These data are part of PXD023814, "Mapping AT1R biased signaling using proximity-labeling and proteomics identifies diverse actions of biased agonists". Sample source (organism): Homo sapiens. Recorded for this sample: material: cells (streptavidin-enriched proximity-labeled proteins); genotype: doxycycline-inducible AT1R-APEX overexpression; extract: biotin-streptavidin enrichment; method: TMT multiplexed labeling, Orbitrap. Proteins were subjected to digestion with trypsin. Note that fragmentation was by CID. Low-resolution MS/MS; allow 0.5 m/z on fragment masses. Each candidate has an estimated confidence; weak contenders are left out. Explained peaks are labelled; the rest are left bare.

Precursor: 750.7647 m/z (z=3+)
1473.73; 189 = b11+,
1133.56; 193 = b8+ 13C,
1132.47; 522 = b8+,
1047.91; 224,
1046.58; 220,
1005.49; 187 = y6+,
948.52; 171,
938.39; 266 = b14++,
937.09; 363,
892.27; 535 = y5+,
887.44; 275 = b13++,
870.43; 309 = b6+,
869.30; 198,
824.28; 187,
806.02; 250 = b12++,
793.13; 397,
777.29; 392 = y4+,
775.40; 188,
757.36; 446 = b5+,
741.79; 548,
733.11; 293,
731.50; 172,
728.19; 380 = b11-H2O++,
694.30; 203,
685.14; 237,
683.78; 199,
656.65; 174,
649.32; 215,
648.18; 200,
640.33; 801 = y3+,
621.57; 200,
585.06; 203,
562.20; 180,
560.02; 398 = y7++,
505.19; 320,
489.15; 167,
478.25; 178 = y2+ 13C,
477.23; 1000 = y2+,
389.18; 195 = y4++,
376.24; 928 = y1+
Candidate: (+229.16)-LTAIELFDILDHYTK(+229.16) (99%)
Formula: C100[13C]8H170N20[15N]2O29
Explained intensity: 59%
Bond coverage: 9 of 14
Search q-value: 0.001
Source protein: 2-hydroxyacylsphingosine 1-beta-galactosyltransferase (UGT8, Q16880)
Species: Homo sapiens
Measured neutral mass: 2249.272 Da